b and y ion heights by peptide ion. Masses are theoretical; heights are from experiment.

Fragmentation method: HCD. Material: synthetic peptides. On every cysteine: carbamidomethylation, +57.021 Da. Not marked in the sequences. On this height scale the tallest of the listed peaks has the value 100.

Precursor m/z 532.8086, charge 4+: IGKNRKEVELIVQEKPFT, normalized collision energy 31
120.066 10 y1
267.134 1 y2
364.187 15 y3
375.195 3 y6++
389.900 5 b10+++
424.729 5 y7++
427.594 3 b11+++
463.283 2 b8++
492.282 7 y4
527.804 16 b9++
584.346 100 b10++
621.324 15 y5
640.888 99 b11++
670.390 3 b17+++
690.422 17 b12++
749.383 18 y6
754.451 3 b13++
818.973 2 b14++
848.451 7 y7
1054.600 2 b9
1167.684 1 b10

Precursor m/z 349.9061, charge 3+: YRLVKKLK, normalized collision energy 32
147.113 32 y1
160.589 2 b2++
260.197 39 y2
320.172 100 b2
388.292 30 y3
394.761 11 b6++
433.256 60 b3
451.303 12 b7++
516.387 22 y4
532.324 27 b4
660.419 35 b5
788.514 8 b6

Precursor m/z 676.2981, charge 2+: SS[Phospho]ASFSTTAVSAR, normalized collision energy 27
175.119 3 y1
246.156 3 y2
255.038 7 b2
326.075 22 b3
333.188 23 y3
413.107 6 b4
432.257 11 y4
503.294 12 y5
513.764 2 y10++
604.341 17 y6
705.389 25 y7
792.421 75 y8
939.489 47 y9
1026.521 100 y10
1097.559 5 y11

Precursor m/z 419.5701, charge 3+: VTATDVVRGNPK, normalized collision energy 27
147.113 2 y1
201.123 10 b2
244.166 9 y2
385.238 6 y7++
415.230 1 y4
442.751 4 y8++
493.275 24 y9++
528.793 99 y10++
571.331 3 y5
579.317 100 y11++
670.399 5 y6
769.468 3 y7
884.495 6 y8
985.543 6 y9

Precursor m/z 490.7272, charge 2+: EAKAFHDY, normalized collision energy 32
182.081 100 y1
201.087 10 b2
274.147 8 b5++
297.108 48 y2
342.677 14 b6++
390.687 25 y6++
400.190 62 b7++
426.206 16 y7++
434.167 55 y3
547.287 16 b5
581.235 22 y4
652.273 55 y5
684.346 12 b6
780.367 28 y6
799.373 9 b7
851.405 9 y7

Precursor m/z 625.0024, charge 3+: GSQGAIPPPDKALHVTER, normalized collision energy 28
273.119 1 b3
330.141 1 b4
401.178 7 b5
514.262 5 b6
583.320 5 y10++
631.846 20 y11++
641.337 1 y5
680.373 100 y12++
736.915 9 y13++
772.433 2 y14++
800.944 9 y15++
953.553 2 y8
1165.632 4 y10
1262.685 2 y11

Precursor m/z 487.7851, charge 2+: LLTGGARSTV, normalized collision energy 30
118.086 2 y1
227.175 29 b2
324.177 1 y7++
328.223 4 b3
374.701 10 y8++
431.243 2 y9++
462.267 1 y4
533.304 2 y5
590.326 11 y6
647.347 30 y7
748.395 100 y8
861.479 7 y9